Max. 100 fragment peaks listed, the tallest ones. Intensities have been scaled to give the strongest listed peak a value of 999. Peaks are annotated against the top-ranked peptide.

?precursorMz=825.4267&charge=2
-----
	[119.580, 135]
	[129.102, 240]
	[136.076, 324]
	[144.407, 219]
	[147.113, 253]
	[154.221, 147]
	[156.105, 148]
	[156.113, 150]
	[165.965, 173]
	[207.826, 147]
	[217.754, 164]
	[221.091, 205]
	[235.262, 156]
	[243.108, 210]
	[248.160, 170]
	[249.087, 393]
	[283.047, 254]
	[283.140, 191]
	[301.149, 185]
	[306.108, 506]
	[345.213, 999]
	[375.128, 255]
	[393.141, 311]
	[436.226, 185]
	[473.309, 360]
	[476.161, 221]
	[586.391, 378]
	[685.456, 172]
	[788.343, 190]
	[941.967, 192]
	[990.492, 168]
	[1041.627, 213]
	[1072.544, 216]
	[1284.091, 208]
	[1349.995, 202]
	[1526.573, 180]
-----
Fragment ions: y1-H2O+ = 129.102; imm. Y = 136.076; y1+ = 147.113; a2+ = 221.091; y2+ = 248.160; b2+ = 249.087; b3+ = 306.108; y3+ = 345.213; b4-H2O+ = 375.128; b4+ = 393.141; y4+ = 473.309; y5+ = 586.391; y6+ = 685.456; y9+ = 1041.627
Match: [+27.9949]-GYGSSEDIQVLKPTK - 0.85 / something unlisted - 0.15
Elemental formula: C72H116N18O26; Monoisotopic mass: 1648.8308 Da; Order taken from the database: G1-Y2, S5-E6, D7-Q9

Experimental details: The origin of the sample is Sparus aurata. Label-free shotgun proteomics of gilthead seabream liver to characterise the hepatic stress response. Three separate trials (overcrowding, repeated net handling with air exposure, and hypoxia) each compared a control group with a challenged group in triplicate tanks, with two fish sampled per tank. Sample details: material: liver; trial: overcrowding; time: 54 days. Proteins were subjected to digestion with trypsin. Note that the instrument was Q Exactive.